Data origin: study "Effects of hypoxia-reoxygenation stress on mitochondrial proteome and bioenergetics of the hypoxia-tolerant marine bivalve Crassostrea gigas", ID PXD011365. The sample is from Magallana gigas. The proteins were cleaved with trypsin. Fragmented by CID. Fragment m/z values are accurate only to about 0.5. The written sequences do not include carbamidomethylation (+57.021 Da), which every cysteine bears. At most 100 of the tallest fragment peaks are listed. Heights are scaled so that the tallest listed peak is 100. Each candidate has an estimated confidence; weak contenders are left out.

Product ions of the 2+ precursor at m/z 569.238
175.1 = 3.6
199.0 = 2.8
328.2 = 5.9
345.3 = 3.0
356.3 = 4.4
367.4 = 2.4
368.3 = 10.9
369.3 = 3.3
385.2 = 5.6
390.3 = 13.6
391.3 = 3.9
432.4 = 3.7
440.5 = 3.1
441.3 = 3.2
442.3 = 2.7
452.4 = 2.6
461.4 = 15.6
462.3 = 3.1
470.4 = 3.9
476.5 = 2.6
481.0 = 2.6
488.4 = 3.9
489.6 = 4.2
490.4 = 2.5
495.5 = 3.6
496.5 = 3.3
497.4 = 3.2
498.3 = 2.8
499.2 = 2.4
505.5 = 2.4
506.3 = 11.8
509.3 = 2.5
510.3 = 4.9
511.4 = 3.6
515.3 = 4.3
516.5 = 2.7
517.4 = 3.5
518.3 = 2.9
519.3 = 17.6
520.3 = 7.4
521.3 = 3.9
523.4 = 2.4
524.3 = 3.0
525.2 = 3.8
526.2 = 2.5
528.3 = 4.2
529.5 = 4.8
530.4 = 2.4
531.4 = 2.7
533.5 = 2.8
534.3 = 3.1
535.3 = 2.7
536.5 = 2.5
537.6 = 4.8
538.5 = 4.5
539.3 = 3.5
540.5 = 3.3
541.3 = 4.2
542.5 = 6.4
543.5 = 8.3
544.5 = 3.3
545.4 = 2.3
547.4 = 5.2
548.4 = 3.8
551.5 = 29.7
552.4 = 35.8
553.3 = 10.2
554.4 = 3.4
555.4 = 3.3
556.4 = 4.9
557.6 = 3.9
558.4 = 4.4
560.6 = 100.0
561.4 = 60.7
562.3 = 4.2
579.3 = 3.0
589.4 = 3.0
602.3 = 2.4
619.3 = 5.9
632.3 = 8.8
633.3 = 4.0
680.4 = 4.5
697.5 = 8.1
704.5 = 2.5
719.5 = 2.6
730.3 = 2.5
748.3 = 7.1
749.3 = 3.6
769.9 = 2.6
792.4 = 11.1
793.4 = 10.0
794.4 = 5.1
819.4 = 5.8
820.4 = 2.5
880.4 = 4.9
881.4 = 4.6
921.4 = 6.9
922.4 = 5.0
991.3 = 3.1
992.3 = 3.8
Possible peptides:
* DTECIEN[+0.9840]GAK [0.95]
Modifications: deamidation on N7 | Theoretical neutral mass: 1136.4656 Da | Share of listed intensity explained: 35% | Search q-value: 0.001
Matched peaks: b3-H2O at 328.2, y4 at 390.3, y4 iso1 at 391.3, y8 2+ at 461.4, b4 at 506.3, y5 at 519.3, y5 iso1 at 520.3, prec-H2O 2+ at 560.6, b5 at 619.3, y6 at 632.3, y6 iso1 at 633.3, b6-H2O at 730.3, b6 at 748.3, b6 iso1 at 749.3, y7 at 792.4, y8 at 921.4, y8 iso1 at 922.4, b9 at 991.3